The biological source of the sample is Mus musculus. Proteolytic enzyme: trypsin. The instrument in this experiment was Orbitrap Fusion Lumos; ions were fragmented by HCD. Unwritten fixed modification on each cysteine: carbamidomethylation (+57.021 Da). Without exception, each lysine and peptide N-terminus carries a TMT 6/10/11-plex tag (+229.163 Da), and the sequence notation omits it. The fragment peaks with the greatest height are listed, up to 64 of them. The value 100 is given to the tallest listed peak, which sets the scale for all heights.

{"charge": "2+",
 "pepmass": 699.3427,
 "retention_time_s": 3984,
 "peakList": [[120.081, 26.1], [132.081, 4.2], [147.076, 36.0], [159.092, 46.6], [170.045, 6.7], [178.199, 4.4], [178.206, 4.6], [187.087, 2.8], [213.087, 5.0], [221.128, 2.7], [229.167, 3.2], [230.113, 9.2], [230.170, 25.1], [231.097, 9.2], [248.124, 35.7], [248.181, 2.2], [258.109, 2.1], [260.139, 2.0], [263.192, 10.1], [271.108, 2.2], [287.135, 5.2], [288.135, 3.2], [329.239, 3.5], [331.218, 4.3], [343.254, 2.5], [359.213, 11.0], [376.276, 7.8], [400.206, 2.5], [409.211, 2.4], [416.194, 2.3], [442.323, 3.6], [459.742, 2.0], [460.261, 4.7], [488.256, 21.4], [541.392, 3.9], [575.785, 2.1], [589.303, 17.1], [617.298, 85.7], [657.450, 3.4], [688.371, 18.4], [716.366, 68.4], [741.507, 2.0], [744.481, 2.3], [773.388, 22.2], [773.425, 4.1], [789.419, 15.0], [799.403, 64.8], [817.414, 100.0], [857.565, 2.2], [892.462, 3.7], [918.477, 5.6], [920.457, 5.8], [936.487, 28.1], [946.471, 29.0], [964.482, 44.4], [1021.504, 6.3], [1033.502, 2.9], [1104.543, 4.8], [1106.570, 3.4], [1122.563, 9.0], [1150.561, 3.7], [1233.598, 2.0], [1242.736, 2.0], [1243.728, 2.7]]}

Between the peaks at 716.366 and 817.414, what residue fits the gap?
A residue mass of 101.048, that of threonine (T), matches the observed gap of 101.048.

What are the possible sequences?
EEEVTFWTQ (confidence 0.99)

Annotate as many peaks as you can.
{"imm F": 120.081, "y1": 147.076, "imm W": 159.092, "y2-H2O": 230.113, "cleaved tag": 230.170, "y2-NH3": 231.097, "y2": 248.124, "WT-CO internal": 260.139, "WT internal": 288.135, "a1": 331.218, "b1": 359.213, "y3-H2O": 416.194, "a2": 460.261, "b2": 488.256, "a3": 589.303, "b3": 617.298, "a4": 688.371, "b4": 716.366, "a5": 789.419, "b5-H2O": 799.403, "b5": 817.414, "a6": 936.487, "b6-H2O": 946.471, "b6": 964.482, "a7": 1122.563, "b7": 1150.561, "b8-H2O": 1233.598}

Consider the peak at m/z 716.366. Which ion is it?
The ion observed at m/z 716.366 is b4. It represents the first 4 residues (EEEV), charge 1+.

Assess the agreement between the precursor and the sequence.
The error is -0.4 ppm relative to the theoretical m/z of 699.3430.

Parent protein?
Carboxylesterase 1F (Ces1f, Q91WU0), residues 539 to 547.

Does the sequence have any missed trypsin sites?
Missed cleavages: none.